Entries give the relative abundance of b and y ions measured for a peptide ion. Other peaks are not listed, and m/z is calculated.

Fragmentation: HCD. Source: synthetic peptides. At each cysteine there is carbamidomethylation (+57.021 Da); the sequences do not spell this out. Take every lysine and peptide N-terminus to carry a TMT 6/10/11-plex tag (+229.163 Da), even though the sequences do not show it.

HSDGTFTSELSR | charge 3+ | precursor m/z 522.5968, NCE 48
(175.1190, 1.00) <y1>, (184.1182, 0.17) <b1^2+>, (227.6342, 0.11) <b2^2+>, (262.1510, 0.16) <y2>, (285.1477, 0.36) <b3^2+>, (313.6584, 0.29) <b4^2+>, (367.2291, 0.75) <b1>, (375.2350, 0.36) <y3>, (454.2611, 0.17) <b2>, (504.2776, 0.18) <y4>,
(569.2881, 0.55) <b3>, (591.3097, 0.46) <y5>, (626.3096, 0.36) <b4>, (692.3574, 0.37) <y6>, (727.3572, 0.11) <b5>, (839.4258, 0.05) <y7>

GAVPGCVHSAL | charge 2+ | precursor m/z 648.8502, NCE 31
(358.2288, 0.10) <b2>, (427.2299, 0.26) <y4>, (457.2972, 0.52) <b3>, (504.2683, 1.00) <b8^2+>, (547.7844, 0.94) <b9^2+>, (583.3029, 0.62) <b10^2+>, (611.3714, 0.18) <b5>, (771.4021, 0.25) <b6>, (840.4033, 0.14) <y8>, (870.4705, 0.72) <b7>

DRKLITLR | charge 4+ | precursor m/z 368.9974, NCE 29
(175.1190, 0.45) <y1>, (251.1528, 0.23) <b2^2+>, (286.8569, 0.14) <b3^3+>, (288.2030, 0.13) <y2>, (324.5516, 0.08) <b4^3+>, (345.1971, 0.18) <b1>, (362.2463, 0.09) <b5^3+>, (376.9308, 0.52) <y7^3+>, (389.2507, 1.00) <y3>, (395.9288, 0.31) <b6^3+>,
(433.6235, 0.45) <b7^3+>, (486.3238, 0.23) <b4^2+>, (486.8420, 0.19) <y6^2+>, (501.2982, 0.01) <b2>, (502.3347, 0.34) <y4>, (593.3896, 0.05) <b6^2+>, (615.4188, 0.13) <y5>

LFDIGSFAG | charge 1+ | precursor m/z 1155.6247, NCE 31
(343.2543, 0.21) <b1>, (490.3227, 0.16) <b2>, (605.3496, 1.00) <b3>, (718.4337, 0.23) <b4>, (775.4551, 0.18) <b5>, (862.4872, 0.25) <b6>, (1009.5556, 0.17) <b7>, (1080.5928, 0.15) <b8>

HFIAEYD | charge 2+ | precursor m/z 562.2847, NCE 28
(134.0448, 0.10) <y1>, (297.1081, 0.56) <y2>, (349.7130, 0.50) <b4^2+>, (367.2291, 0.16) <b1>, (414.2343, 0.66) <b5^2+>, (426.1507, 0.02) <y3>, (495.7660, 0.05) <b6^2+>, (497.1878, 0.01) <y4>, (514.2975, 0.40) <b2>, (627.3816, 0.48) <b3>,
(698.4187, 0.41) <b4>, (827.4613, 1.00) <b5>, (990.5247, 0.02) <b6>

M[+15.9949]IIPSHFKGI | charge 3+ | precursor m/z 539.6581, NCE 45
(189.1234, 0.01) <y2>, (377.2056, 0.77) <b1>, (415.7579, 0.19) <y5^2+>, (459.2740, 0.04) <y6^2+>, (490.2897, 0.78) <b2>, (507.8003, 0.06) <y7^2+>, (546.3813, 0.92) <y3>, (603.3737, 0.45) <b3>, (693.4497, 1.00) <y4>, (700.4265, 0.02) <b4>,
(787.4586, 0.18) <b5>, (830.5086, 0.14) <y5>, (917.5406, 0.15) <y6>, (1014.5934, 0.13) <y7>

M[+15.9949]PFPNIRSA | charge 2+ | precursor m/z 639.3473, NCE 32
(177.0870, 0.06) <y2>, (333.1881, 0.04) <y3>, (377.2056, 0.69) <b1>, (402.7218, 0.02) <y7^2+>, (446.2722, 0.04) <y4>, (451.2481, 0.02) <y8^2+>, (551.3074, 0.30) <b7^2+>, (560.3151, 0.02) <y5>, (594.8235, 0.08) <b8^2+>, (621.3268, 0.23) <b3>,
(657.3679, 0.18) <y6>, (804.4363, 0.02) <y7>, (832.4225, 0.10) <b5>, (901.4890, 1.00) <y8>, (945.5065, 0.05) <b6>

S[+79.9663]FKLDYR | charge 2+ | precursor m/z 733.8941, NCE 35
(175.1190, 0.07) <y1>, (338.1823, 1.00) <y2>, (397.1686, 0.01) <b1>, (453.2092, 0.01) <y3>, (535.8134, 0.01) <y6^2+>, (1070.6196, 0.01) <y6>

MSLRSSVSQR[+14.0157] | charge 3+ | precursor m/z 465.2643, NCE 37
(189.1346, 1.00) <y1>, (317.1932, 0.12) <y2>, (359.2176, 0.35) <b4^2+>, (361.2107, 0.31) <b1>, (402.7336, 0.06) <b5^2+>, (404.2252, 0.84) <y3>, (417.2330, 0.06) <y7^2+>, (446.2496, 0.22) <b6^2+>, (448.2427, 0.89) <b2>, (473.7751, 0.06) <y8^2+>,
(495.7838, 0.16) <b7^2+>, (503.2936, 0.36) <y4>, (517.2911, 0.29) <y9^2+>, (539.2999, 0.35) <b8^2+>, (561.3268, 0.38) <b3>, (590.3256, 0.58) <y5>, (603.3291, 0.33) <b9^2+>, (677.3577, 0.75) <y6>

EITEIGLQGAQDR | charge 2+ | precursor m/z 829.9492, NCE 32
(175.1190, 0.95) <y1>, (290.1459, 0.08) <y2>, (359.2128, 1.00) <b1>, (418.2045, 0.05) <y3>, (472.2969, 0.49) <b2>, (489.2416, 0.06) <y4>, (546.2631, 0.19) <y5>, (573.3445, 0.27) <b3>, (702.3871, 0.84) <b4>, (815.4712, 0.51) <b5>,
(844.4272, 0.58) <y8>, (872.4927, 0.50) <b6>, (957.5112, 0.51) <y9>, (985.5767, 0.41) <b7>, (1086.5538, 0.26) <y10>, (1113.6353, 0.22) <b8>, (1170.6567, 0.13) <b9>, (1187.6014, 0.69) <y11>, (1241.6938, 0.12) <b10>, (1300.6855, 0.53) <y12>,
(1369.7524, 0.04) <b11>, (1484.7794, 0.38) <b12>

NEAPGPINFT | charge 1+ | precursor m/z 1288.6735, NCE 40
(267.1339, 0.01) <y2>, (344.2131, 0.54) <b1>, (473.2557, 1.00) <b2>, (544.2928, 0.33) <b3>, (641.3456, 0.06) <b4>, (698.3671, 0.09) <b5>

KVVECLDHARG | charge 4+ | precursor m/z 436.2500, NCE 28
(220.6219, 0.44) <y4^2+>, (232.1404, 0.03) <y2>, (278.1353, 0.12) <y5^2+>, (294.2177, 0.05) <b1^2+>, (303.1775, 0.33) <y3>, (334.6774, 0.04) <y6^2+>, (343.7519, 0.13) <b2^2+>, (393.2861, 0.31) <b3^2+>, (414.6927, 0.09) <y7^2+>, (440.2365, 0.69) <y4>,
(457.8074, 1.00) <b4^2+>, (479.2140, 0.01) <y8^2+>, (480.6075, 0.09) <b8^3+>, (504.2866, 0.01) <b9^3+>, (528.7482, 0.02) <y9^2+>, (537.8228, 0.92) <b5^2+>, (555.2634, 0.51) <y5>, (594.3647, 0.13) <b6^2+>, (651.8782, 0.44) <b7^2+>, (668.3475, 0.07) <y6>,
(828.3781, 0.03) <y7>, (957.4207, 0.02) <y8>

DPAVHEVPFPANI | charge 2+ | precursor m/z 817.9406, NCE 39
(132.1019, 0.01) <y1>, (246.1448, 0.21) <y2>, (317.1819, 0.05) <y3>, (345.1971, 0.40) <b1>, (414.2347, 0.41) <y4>, (439.7321, 1.00) <b6^2+>, (442.2499, 0.04) <b2>, (489.2663, 0.29) <b7^2+>, (513.2870, 0.29) <b3>, (537.7927, 0.07) <b8^2+>,
(561.3031, 0.04) <y5>, (597.3193, 0.03) <y11^2+>, (612.3555, 0.83) <b4>, (658.3559, 0.04) <y6>, (749.4144, 0.25) <b5>, (878.4570, 0.41) <b6>, (977.5254, 0.14) <b7>, (1074.5781, 0.01) <b8>, (1193.6313, 0.02) <y11>, (1221.6465, 0.02) <b9>